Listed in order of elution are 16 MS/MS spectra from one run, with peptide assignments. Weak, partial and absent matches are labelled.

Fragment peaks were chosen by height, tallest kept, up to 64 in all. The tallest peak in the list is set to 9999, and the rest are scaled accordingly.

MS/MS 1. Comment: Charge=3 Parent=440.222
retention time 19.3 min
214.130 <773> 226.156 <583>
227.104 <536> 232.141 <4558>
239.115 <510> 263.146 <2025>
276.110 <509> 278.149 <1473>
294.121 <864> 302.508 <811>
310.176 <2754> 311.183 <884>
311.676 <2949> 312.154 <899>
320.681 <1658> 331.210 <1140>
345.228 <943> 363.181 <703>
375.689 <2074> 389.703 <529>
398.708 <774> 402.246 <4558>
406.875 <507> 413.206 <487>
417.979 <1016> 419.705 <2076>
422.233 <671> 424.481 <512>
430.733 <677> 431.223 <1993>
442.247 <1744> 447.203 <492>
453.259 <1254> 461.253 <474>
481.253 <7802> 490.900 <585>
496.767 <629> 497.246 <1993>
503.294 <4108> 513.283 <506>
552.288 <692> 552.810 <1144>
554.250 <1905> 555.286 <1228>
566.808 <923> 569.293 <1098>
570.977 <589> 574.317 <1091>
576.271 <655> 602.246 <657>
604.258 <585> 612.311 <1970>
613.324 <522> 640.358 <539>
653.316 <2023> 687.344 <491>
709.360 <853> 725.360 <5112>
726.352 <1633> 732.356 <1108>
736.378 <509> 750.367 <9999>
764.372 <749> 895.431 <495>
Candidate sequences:
  RGPP(+15.99)GP(+15.99)P(+15.99)GP(+15.99)P(+15.99)GPR [more likely than not]
  RGPP(+15.99)GP(+15.99)P(+15.99)GPP(+15.99)GP(+15.99)R [less likely]
Peaks accounted for for the leading candidate: [(442.247, "y4"), (555.286, "y5"), (278.149, "y5^2"), (612.311, "y6"), (725.360, "y7"), (363.181, "y7^2"), (419.705, "y8^2"), (895.431, "y9"), (214.130, "b2"), (311.183, "b3"), (481.253, "b5"), (764.372, "b8"), (453.259, "a5"), (736.378, "a8")]

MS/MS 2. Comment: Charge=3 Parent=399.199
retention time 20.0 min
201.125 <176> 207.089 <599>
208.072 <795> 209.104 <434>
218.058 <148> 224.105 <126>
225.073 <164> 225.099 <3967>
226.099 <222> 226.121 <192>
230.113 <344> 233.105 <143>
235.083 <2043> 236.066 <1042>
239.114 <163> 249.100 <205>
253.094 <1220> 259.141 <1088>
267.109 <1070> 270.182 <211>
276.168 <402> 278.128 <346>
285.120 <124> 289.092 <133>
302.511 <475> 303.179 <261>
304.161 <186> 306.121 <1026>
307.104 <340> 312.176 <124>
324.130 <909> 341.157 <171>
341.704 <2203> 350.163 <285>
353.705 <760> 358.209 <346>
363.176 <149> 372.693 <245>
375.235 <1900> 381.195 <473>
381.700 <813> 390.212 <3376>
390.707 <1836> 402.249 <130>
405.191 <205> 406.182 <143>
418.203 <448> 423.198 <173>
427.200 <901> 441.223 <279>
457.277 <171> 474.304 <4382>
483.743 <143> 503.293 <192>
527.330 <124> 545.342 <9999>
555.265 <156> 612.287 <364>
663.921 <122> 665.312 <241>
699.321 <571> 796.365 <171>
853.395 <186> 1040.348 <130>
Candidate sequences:
  TQLGPSGHDAGR [highly likely]
Molecular formula: C48H78N18O18 | Theoretical neutral mass: 1194.5741 Da | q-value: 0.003 | Order not shown by the fragments: T1-Q2, A10-R12
Peaks accounted for: [(303.179, "y3"), (418.203, "y4"), (555.265, "y5"), (612.287, "y6"), (699.321, "y7"), (350.163, "y7^2"), (796.365, "y8"), (853.395, "y9"), (427.200, "y9^2"), (483.743, "y10^2"), (230.113, "b2"), (341.157, "y7-18^2")]

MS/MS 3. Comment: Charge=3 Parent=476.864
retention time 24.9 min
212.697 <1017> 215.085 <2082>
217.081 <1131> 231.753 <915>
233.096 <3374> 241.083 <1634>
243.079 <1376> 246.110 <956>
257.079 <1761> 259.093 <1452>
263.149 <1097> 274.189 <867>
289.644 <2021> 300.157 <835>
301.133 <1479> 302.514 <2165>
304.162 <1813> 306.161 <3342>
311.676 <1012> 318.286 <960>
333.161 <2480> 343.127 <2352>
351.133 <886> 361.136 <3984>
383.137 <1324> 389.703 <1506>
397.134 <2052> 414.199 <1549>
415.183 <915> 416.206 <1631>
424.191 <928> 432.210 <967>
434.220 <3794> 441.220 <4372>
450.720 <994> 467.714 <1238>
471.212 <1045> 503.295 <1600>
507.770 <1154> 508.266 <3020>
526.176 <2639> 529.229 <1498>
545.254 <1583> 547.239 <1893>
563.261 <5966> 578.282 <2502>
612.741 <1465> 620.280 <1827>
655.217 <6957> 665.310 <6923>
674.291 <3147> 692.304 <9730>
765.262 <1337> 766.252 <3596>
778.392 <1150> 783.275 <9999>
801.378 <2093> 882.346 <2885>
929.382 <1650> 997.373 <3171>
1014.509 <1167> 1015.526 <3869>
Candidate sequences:
  SVSGTDVQEEC(+119.00)R [highly likely]
Molecular formula: C53H89N17O25S2 | Theoretical neutral mass: 1427.5657 Da | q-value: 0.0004 | Order not shown by the fragments: S1-T5, C11-R12
Peaks accounted for: [(397.134, "y2"), (526.176, "y3"), (655.217, "y4"), (783.275, "y5"), (882.346, "y6"), (997.373, "y7"), (432.210, "b5"), (547.239, "b6"), (765.262, "y5-18"), (766.252, "y5-17"), (383.137, "y5-18^2"), (612.741, "y10-18^2"), (414.199, "b5-18"), (529.229, "b6-18"), (246.110, "internal SGT"), (361.136, "internal SGTD")]

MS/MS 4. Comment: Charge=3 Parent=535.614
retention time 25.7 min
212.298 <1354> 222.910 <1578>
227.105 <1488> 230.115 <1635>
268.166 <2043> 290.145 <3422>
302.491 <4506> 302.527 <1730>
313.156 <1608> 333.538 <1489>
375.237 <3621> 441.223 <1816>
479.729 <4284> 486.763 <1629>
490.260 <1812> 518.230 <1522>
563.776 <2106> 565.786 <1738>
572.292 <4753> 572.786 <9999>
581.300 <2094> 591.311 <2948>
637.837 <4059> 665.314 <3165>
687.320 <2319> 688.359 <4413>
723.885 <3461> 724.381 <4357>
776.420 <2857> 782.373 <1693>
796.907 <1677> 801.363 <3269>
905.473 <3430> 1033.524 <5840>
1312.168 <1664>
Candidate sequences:
  SAATLQQEK(+57.02)TDTVR [more likely than not]
Peaks accounted for: [(375.237, "y3"), (490.260, "y4"), (591.311, "y5"), (776.420, "y6"), (905.473, "y7"), (1033.524, "y8"), (581.300, "y9^2"), (637.837, "y10^2"), (688.359, "y11^2"), (723.885, "y12^2"), (230.115, "b3"), (572.292, "y9-18^2"), (572.786, "y9-17^2"), (313.156, "b4-18"), (724.381, "y12^2 isotope")]

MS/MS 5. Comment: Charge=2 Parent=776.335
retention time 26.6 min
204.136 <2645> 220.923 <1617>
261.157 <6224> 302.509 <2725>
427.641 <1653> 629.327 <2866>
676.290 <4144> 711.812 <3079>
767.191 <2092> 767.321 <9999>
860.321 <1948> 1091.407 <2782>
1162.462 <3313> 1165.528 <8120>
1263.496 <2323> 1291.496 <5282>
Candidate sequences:
  EAGEGGEAEAPAAEGGK, carrying a sodium ion in place of a proton (+21.982 Da) at an undetermined site [highly likely]
Peaks accounted for: [(204.136, "y2"), (261.157, "y3"), (629.327, "y7"), (1165.528, "y13"), (676.290, "y15^2"), (711.812, "y16^2"), (1162.462, "b13"), (1291.496, "b14"), (767.321, "parent-18^2")]

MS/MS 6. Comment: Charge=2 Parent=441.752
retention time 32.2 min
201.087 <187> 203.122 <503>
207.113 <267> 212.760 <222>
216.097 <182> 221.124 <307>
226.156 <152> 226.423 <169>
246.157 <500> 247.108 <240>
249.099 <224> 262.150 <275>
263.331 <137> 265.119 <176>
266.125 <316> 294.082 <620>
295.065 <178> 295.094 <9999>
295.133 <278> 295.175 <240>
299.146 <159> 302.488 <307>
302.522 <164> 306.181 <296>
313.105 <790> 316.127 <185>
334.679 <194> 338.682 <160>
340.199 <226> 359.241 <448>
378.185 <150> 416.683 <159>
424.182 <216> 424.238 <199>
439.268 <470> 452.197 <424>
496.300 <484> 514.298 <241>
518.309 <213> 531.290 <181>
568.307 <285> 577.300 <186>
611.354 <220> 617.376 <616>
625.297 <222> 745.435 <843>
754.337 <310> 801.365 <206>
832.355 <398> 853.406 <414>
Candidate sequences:
  HQVVPFR [about even]
Peaks accounted for: [(518.309, "y4"), (617.376, "y5"), (745.435, "y6"), (266.125, "b2"), (249.099, "b2-17")]

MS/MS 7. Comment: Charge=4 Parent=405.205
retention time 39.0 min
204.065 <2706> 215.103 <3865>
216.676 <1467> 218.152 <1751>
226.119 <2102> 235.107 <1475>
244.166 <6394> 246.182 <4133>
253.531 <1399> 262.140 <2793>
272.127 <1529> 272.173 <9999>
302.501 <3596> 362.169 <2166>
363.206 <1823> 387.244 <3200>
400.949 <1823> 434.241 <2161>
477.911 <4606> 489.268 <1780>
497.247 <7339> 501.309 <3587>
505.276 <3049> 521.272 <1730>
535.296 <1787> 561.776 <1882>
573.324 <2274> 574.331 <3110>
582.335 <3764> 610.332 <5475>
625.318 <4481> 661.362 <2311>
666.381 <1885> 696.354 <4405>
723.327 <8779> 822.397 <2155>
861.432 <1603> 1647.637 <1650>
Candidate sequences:
  WDRPQIVC(+119.00)TKPR [about even]
Peaks accounted for: [(272.173, "y2"), (501.309, "y4"), (723.327, "y5"), (362.169, "y5^2"), (822.397, "y6"), (477.911, "y11^3"), (400.949, "parent-17^4"), (497.247, "internal DRPQ")]

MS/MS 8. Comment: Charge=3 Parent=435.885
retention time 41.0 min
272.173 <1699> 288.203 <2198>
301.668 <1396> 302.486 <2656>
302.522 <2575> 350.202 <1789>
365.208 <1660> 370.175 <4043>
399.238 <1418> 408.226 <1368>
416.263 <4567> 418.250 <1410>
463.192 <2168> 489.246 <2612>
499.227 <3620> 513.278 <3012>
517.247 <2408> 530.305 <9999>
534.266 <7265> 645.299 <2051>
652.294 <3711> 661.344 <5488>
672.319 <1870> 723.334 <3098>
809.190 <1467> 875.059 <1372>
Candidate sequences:
  KD(-18.01)SGFQMNQLR [about even]
  KDS(-18.01)GFQMNQLR [less likely]
Peaks accounted for for the leading candidate: [(288.203, "y2"), (416.263, "y3"), (530.305, "y4"), (661.344, "y5"), (370.175, "b4"), (517.247, "b5"), (645.299, "b6"), (399.238, "y3-17"), (513.278, "y4-17"), (499.227, "b5-18"), (489.246, "a5")]

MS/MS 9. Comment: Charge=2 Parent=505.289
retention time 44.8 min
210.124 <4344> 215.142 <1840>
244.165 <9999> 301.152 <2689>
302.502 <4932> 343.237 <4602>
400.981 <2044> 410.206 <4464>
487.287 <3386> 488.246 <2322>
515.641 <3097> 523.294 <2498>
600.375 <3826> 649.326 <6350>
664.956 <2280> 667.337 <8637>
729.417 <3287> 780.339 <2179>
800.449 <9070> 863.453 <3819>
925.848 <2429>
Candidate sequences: no confident match

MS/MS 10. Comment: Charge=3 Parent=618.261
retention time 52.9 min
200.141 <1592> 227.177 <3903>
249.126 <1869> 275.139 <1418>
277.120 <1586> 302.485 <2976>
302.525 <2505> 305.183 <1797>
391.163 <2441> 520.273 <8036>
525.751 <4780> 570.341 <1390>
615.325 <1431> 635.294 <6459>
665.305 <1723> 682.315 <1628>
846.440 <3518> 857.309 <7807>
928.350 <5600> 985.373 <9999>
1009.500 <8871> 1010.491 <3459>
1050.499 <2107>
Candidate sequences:
  YKFENWGAC(+119.00)DGGTGTK [about even]
Peaks accounted for: [(305.183, "y3"), (520.273, "y6"), (635.294, "y7"), (857.309, "y8"), (928.350, "y9"), (985.373, "y10"), (682.315, "b5"), (275.139, "b2-17"), (665.305, "b5-17"), (277.120, "internal FE"), (391.163, "internal FEN")]

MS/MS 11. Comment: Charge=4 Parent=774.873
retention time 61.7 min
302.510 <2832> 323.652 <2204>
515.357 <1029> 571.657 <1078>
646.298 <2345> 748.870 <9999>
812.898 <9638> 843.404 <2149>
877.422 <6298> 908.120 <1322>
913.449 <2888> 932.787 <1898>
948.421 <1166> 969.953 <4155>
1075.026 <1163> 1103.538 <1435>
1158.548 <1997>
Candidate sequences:
  GDEGPIGHQGPIGQEGAP(+15.99)GRP(+15.99)GSPGLP(+15.99)GMP(+15.99)GR [less likely]
Peaks accounted for: [(646.298, "y6"), (323.652, "y6^2"), (913.449, "y9"), (748.870, "y15^2"), (812.898, "y17^2"), (877.422, "y18^2"), (969.953, "y20^2"), (1075.026, "y22^2"), (1103.538, "y23^2"), (843.404, "y26^3"), (948.421, "b10"), (1158.548, "b12")]

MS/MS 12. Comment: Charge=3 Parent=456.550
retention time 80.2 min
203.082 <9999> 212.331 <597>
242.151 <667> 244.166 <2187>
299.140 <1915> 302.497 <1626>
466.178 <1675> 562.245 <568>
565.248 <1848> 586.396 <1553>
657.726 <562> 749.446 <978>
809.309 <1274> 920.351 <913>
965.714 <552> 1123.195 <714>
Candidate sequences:
  LLGFQDEVC(+119.00)PK [about even]
Peaks accounted for: [(244.166, "y2"), (466.178, "y3"), (565.248, "y4"), (809.309, "y6"), (920.351, "y7-17")]

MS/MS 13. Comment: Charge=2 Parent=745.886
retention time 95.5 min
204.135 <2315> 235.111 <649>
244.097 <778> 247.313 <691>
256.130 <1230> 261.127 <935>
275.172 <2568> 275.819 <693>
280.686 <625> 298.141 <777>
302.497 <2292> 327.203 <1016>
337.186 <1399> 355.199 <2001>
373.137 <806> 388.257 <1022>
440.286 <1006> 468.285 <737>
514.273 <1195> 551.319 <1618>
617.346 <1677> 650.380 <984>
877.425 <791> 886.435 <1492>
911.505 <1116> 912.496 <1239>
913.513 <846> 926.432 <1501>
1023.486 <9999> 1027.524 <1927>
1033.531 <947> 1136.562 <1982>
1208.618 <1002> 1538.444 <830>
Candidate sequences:
  PASVLPGPEEPGGQR [highly likely]
Molecular formula: C64H103N19O22 | Theoretical neutral mass: 1489.7525 Da | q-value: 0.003 | Order not shown by the fragments: P1-S3, G7-E10, P11-R15
Peaks accounted for: [(514.273, "y5"), (926.432, "y9"), (1023.486, "y10"), (1136.562, "y11"), (256.130, "b3"), (355.199, "b4"), (468.285, "b5"), (337.186, "b4-18"), (327.203, "a4"), (440.286, "a5")]

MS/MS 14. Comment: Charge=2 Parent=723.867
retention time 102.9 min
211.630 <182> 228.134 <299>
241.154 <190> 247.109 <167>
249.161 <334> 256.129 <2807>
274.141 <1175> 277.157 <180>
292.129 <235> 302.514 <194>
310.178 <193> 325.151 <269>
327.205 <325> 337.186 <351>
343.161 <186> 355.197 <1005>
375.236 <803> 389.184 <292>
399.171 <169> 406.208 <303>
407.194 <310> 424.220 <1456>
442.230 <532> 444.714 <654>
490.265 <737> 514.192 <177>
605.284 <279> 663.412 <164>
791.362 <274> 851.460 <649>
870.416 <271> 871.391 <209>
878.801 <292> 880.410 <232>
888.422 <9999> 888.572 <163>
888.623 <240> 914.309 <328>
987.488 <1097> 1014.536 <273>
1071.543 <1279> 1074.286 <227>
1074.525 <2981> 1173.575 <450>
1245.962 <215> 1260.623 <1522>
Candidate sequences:
  SVSVSVPWDDSLR [almost certain]
Molecular formula: C63H99N17O22 | Theoretical neutral mass: 1445.7151 Da | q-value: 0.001 | Order not shown by the fragments: S1-V2, S11-R13
Peaks accounted for: [(375.236, "y3"), (490.265, "y4"), (605.284, "y5"), (791.362, "y6"), (888.422, "y7"), (444.714, "y7^2"), (987.488, "y8"), (1074.525, "y9"), (1173.575, "y10"), (1260.623, "y11"), (274.141, "b3"), (870.416, "y7-18"), (871.391, "y7-17"), (256.129, "b3-18"), (355.197, "b4-18"), (442.230, "b5-18"), (514.192, "internal PWDD")]

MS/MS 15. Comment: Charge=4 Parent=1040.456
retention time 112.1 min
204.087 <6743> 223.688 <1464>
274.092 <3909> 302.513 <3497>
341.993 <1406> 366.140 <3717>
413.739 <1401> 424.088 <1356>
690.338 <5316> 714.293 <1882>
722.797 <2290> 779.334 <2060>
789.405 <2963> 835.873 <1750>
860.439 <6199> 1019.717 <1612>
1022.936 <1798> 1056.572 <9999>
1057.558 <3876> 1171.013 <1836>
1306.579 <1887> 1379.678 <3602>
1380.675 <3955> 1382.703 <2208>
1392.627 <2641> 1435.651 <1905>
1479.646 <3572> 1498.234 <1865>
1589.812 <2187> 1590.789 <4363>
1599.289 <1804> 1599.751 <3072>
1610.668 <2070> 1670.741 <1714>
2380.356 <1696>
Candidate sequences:
  EGDKEEDHAGTFQIIDEEETQFMSNC(+119.00)PVAVTESTPR [about even]
Peaks accounted for: [(690.338, "y6"), (789.405, "y7"), (860.439, "y8"), (1056.572, "y10"), (1392.627, "y12"), (1479.646, "y13"), (1610.668, "y14"), (722.797, "b13^2"), (779.334, "b14^2"), (1670.741, "b15"), (835.873, "b15^2"), (714.293, "b13-17^2")]

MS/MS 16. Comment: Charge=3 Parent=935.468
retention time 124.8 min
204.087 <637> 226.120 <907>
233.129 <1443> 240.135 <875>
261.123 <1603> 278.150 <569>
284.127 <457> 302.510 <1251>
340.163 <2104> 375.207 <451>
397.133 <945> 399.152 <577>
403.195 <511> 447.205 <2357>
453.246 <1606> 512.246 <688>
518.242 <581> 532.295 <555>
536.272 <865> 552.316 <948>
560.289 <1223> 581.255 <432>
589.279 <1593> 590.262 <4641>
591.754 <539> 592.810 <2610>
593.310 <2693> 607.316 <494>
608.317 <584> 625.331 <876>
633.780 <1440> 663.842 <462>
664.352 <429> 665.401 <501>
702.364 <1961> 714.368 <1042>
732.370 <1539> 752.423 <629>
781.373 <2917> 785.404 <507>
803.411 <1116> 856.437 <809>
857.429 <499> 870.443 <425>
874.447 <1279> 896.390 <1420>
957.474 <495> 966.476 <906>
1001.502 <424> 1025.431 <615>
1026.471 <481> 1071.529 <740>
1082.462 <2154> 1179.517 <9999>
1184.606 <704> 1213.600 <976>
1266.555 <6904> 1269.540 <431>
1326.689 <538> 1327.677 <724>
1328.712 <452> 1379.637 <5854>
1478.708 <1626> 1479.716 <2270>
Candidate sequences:
  AAPYWITAPQNLVLSPGEDGTLIC(+119.00)R [highly likely]
Molecular formula: C124H194N32O38S2 | Theoretical neutral mass: 2803.3673 Da | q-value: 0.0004 | Order not shown by the fragments: A1-P3, P9-N11, G20-I23, C24-R25
Peaks accounted for: [(397.133, "y2"), (781.373, "y6"), (896.390, "y7"), (1025.431, "y8"), (1082.462, "y9"), (1179.517, "y10"), (590.262, "y10^2"), (1266.555, "y11"), (633.780, "y11^2"), (1379.637, "y12"), (1478.708, "y13"), (1001.502, "y18^2"), (240.135, "b3"), (403.195, "b4"), (589.279, "b5"), (702.364, "b6"), (803.411, "b7"), (874.447, "b8"), (1213.600, "b11"), (1326.689, "b12"), (581.255, "y10-18^2"), (957.474, "y17-17^2"), (785.404, "b7-18"), (856.437, "b8-18"), (375.207, "a4"), (226.120, "internal PQ"), (233.129, "internal PY-28"), (261.123, "internal PY"), (284.127, "internal PGE"), (340.163, "internal PQN"), (399.152, "internal PGED"), (447.205, "internal PYW"), (453.246, "internal PQNL"), (518.242, "internal APYW"), (552.316, "internal PQNLV"), (560.289, "internal PYWI"), (665.401, "internal PQNLVL"), (732.370, "internal PYWITA"), (1479.716, "y13 isotope")]

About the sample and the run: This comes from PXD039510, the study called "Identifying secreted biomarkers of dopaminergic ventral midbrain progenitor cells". The sample originates from Homo sapiens. The sample: method: label-free LC-MS/MS, Q Exactive HF-X. The digesting enzyme was trypsin. Precursor fragmentation: HCD.